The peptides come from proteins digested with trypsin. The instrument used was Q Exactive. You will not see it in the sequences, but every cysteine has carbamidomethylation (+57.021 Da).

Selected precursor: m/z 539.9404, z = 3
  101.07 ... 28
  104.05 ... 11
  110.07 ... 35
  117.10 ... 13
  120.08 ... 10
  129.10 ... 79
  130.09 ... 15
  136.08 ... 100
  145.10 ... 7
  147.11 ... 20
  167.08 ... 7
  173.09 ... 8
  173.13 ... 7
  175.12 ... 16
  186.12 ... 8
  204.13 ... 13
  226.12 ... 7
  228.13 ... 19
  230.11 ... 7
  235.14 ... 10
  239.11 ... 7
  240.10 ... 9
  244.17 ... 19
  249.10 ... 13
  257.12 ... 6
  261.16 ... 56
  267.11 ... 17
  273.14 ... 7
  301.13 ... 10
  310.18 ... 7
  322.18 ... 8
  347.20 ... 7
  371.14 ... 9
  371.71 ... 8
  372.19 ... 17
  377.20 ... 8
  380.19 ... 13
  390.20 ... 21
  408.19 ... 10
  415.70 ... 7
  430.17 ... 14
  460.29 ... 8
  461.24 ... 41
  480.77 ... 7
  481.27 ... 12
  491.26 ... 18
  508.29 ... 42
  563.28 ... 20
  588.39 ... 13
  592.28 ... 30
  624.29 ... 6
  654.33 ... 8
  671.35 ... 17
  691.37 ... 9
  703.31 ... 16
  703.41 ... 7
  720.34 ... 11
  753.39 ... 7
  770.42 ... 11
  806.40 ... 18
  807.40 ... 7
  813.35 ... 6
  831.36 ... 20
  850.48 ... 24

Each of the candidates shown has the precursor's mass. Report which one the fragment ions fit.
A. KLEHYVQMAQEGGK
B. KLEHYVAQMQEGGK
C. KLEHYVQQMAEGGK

Candidate C.

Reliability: 99%
Peak identities: 136.08 is immonium Y, 129.10 is y1-H2O, 261.16 is y3, 508.29 is b4, 461.24 is y5, 110.07 is immonium H, 592.28 is y6, 101.07 is immonium Q, 390.20 is y4, 147.11 is y1, 831.36 is y8-NH3, 228.13 is internal-VQ, 491.26 is b4-NH3, 267.11 is internal-EH, 671.35 is b5, 372.19 is y4-H2O, 703.31 is y7-NH3, 130.09 is y1-NH3, 430.17 is internal-EHY, 204.13 is y2, 380.19 is internal-LEH, 249.10 is internal-EH-H2O, 770.42 is b6, 720.34 is y7, 104.05 is immonium M, 301.13 is internal-HY, 377.20 is b6-NH3^2, 654.33 is b5-NH3, 186.12 is y2-H2O, 239.11 is internal-EH-CO, 415.70 is y8-H2O^2, 753.39 is b6-NH3, 273.14 is internal-HY-CO, 624.29 is y11^2, 257.12 is internal-QQ